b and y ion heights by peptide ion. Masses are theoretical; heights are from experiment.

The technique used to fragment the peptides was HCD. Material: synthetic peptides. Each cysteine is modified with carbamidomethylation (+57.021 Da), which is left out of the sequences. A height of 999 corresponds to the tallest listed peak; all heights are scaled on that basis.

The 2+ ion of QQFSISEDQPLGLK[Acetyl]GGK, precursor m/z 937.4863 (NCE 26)
-----
[204.13 40] "y2"
[257.12 210] "b2"
[261.16 240] "y3"
[404.19 70] "b3"
[431.26 280] "y4"
[601.37 260] "y6"
[604.31 40] "b5"
[809.43 30] "y15²⁺"
[811.50 739] "y8"
[939.56 160] "y9"
[1054.59 220] "y10"
[1183.63 200] "y11"
[1270.66 999] "y12"
[1383.75 170] "y13"
[1470.78 270] "y14"
[1617.85 210] "y15"
-----

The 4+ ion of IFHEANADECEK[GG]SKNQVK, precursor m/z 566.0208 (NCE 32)
-----
[147.11 430] "y1"
[246.18 170] "y2"
[261.16 60] "b2"
[352.21 60] "y6²⁺"
[356.67 180] "b6²⁺"
[398.22 300] "b3"
[412.21 60] "y9³⁺"
[449.71 100] "b8²⁺"
[455.23 70] "y10³⁺"
[473.28 190] "y7²⁺"
[488.28 190] "y4"
[517.25 100] "y12³⁺"
[527.26 270] "b4"
[537.80 250] "y8²⁺"
[598.30 390] "b5"
[616.38 90] "y5"
[617.81 999] "y9²⁺"
[667.64 280] "y16³⁺"
[682.34 819] "y10²⁺"
[703.41 360] "y6"
[712.34 549] "b6"
[716.66 170] "y17³⁺"
[739.85 859] "y11²⁺"
[775.37 400] "y12²⁺"
[783.38 270] "b7"
[832.39 70] "y13²⁺"
[898.41 150] "b8"
[932.43 120] "y15²⁺"
[945.55 90] "y7"
[1074.59 70] "y8"
-----

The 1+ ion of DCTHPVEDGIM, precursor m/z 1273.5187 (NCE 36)
-----
[263.14 10] "y2"
[276.06 70] "b2"
[377.11 70] "b3"
[514.17 999] "b4"
[564.23 40] "y5"
[611.22 110] "b5"
[663.30 10] "y6"
[710.29 310] "b6"
[760.35 430] "y7"
[839.34 190] "b7"
[897.41 90] "y8"
[954.36 220] "b8"
[998.46 20] "y9"
[1011.38 170] "b9"
[1124.47 140] "b10"
[1158.49 30] "y10"
-----

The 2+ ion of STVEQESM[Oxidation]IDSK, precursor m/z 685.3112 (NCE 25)
-----
[147.11 80] "y1"
[189.09 260] "b2"
[234.14 330] "y2"
[288.16 160] "b3"
[349.17 410] "y3"
[417.20 370] "b4"
[462.26 200] "y4"
[477.22 150] "y8²⁺"
[541.74 150] "y9²⁺"
[545.26 160] "b5"
[591.27 649] "y10²⁺"
[609.29 120] "y5"
[641.80 80] "y11²⁺"
[674.30 200] "b6"
[696.32 649] "y6"
[825.37 699] "y7"
[908.37 70] "b8"
[953.42 809] "y8"
[1021.45 100] "b9"
[1082.47 999] "y9"
[1136.48 110] "b10"
[1181.54 290] "y10"
[1223.51 30] "b11"
-----

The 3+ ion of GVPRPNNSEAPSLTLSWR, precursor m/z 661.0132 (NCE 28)
-----
[157.10 140] "b2"
[175.12 90] "y1"
[254.16 70] "b5²⁺"
[361.20 40] "y2"
[368.20 40] "b7²⁺"
[410.25 40] "b4"
[411.71 40] "b8²⁺"
[448.23 150] "y3"
[476.24 80] "b9²⁺"
[480.27 719] "y8²⁺"
[511.75 140] "b10²⁺"
[515.79 100] "y9²⁺"
[560.28 50] "b11²⁺"
[561.31 210] "y4"
[623.82 20] "y11²⁺"
[662.36 500] "y5"
[710.86 20] "b14²⁺"
[735.39 80] "b7"
[775.45 220] "y6"
[786.39 20] "y14²⁺"
[822.42 60] "b8"
[862.48 300] "y7"
[864.44 30] "y15²⁺"
[903.96 50] "b17²⁺"
[912.97 549] "y16²⁺"
[951.46 400] "b9"
[959.53 999] "y8"
[1022.50 559] "b10"
[1030.57 160] "y9"
[1119.55 20] "b11"
[1159.61 50] "y10"
[1206.59 70] "b12"
-----

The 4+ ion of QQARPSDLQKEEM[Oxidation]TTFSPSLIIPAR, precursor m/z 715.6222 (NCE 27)
-----
[172.11 20] "y3²⁺"
[175.12 120] "y1"
[228.65 50] "y4²⁺"
[257.12 50] "b2"
[341.73 50] "y6²⁺"
[343.21 739] "y3"
[433.78 729] "y8²⁺"
[456.29 809] "y4"
[477.29 200] "y9²⁺"
[484.26 50] "b4"
[569.38 999] "y5"
[587.28 50] "b15³⁺"
[665.31 170] "b17³⁺"
[682.46 330] "y6"
[726.68 90] "b19³⁺"
[731.38 30] "y19³⁺"
[769.49 380] "y7"
[779.37 60] "b13²⁺"
[783.37 90] "b7"
[866.55 829] "y8"
[868.45 40] "y23³⁺"
[880.42 180] "b15²⁺"
[953.58 190] "y9"
[953.95 160] "b16²⁺"
[997.47 370] "b17²⁺"
[1024.52 150] "b9"
[1089.51 200] "b19²⁺"
[1100.65 70] "y10"
[1146.05 170] "b20²⁺"
[1201.69 40] "y11"
[1202.59 50] "b21²⁺"
-----

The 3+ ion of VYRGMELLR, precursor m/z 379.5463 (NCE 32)
-----
[175.12 380] "y1"
[288.20 190] "y2"
[401.29 190] "y3"
[419.24 20] "b3"
[437.75 130] "y7²⁺"
[476.26 30] "b4"
[519.28 999] "y8²⁺"
[530.33 110] "y4"
[607.30 40] "b5"
[661.37 20] "y5"
[718.39 170] "y6"
[736.34 40] "b6"
-----

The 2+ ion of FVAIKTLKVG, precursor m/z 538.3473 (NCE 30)
-----
[175.11 430] "y2"
[247.14 949] "b2"
[303.20 150] "y3"
[318.18 609] "b3"
[323.22 80] "y6²⁺"
[379.76 50] "y7²⁺"
[415.28 639] "y8²⁺"
[416.29 80] "y4"
[431.27 90] "b4"
[451.30 70] "b8²⁺"
[464.81 290] "y9²⁺"
[500.83 390] "b9²⁺"
[517.33 230] "y5"
[559.36 30] "b5"
[645.43 450] "y6"
[660.41 110] "b6"
[758.51 240] "y7"
[773.49 150] "b7"
[829.55 999] "y8"
[901.59 130] "b8"
[928.62 70] "y9"
-----

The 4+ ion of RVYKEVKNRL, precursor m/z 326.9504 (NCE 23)
-----
[256.18 919] "b2"
[265.67 110] "y4²⁺"
[315.21 599] "y5²⁺"
[338.69 370] "b5²⁺"
[379.73 310] "y6²⁺"
[388.23 260] "b6²⁺"
[402.25 889] "y3"
[419.24 719] "b3"
[443.78 999] "y7²⁺"
[525.31 130] "y8²⁺"
[530.34 320] "y4"
[547.34 190] "b4"
[629.41 170] "y5"
[676.38 150] "b5"
[758.45 240] "y6"
-----

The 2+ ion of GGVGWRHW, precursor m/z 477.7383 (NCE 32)
-----
[115.05 40] "b2"
[205.10 120] "y1"
[214.12 50] "b3"
[271.14 30] "b4"
[342.16 100] "y2"
[342.67 40] "y4²⁺"
[371.18 250] "y5²⁺"
[375.69 50] "b7²⁺"
[420.72 130] "y6²⁺"
[449.23 90] "y7²⁺"
[457.22 10] "b5"
[498.26 150] "y3"
[613.32 130] "b6"
[684.34 170] "y4"
[741.36 999] "y5"
[750.38 120] "b7"
[840.43 60] "y6"
-----

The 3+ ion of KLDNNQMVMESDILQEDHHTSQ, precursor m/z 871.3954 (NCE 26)
-----
[147.08 636] "y1"
[234.11 363] "y2"
[357.21 182] "b3"
[422.70 91] "b7²⁺"
[491.20 272] "y8²⁺"
[537.76 91] "b9²⁺"
[547.75 363] "y9²⁺"
[602.28 272] "b10²⁺"
[604.29 182] "y10²⁺"
[609.27 272] "y5"
[645.79 91] "b11²⁺"
[703.31 545] "b12²⁺"
[705.32 91] "y12²⁺"
[713.36 363] "b6"
[724.30 272] "y6"
[759.85 91] "b13²⁺"
[844.40 454] "b7"
[853.34 545] "y7"
[943.47 999] "b8"
[950.41 182] "y16²⁺"
[981.40 545] "y8"
[1074.51 272] "b9"
[1094.49 726] "y9"
[1190.04 182] "b20²⁺"
[1203.55 91] "b10"
[1405.61 363] "b12"
-----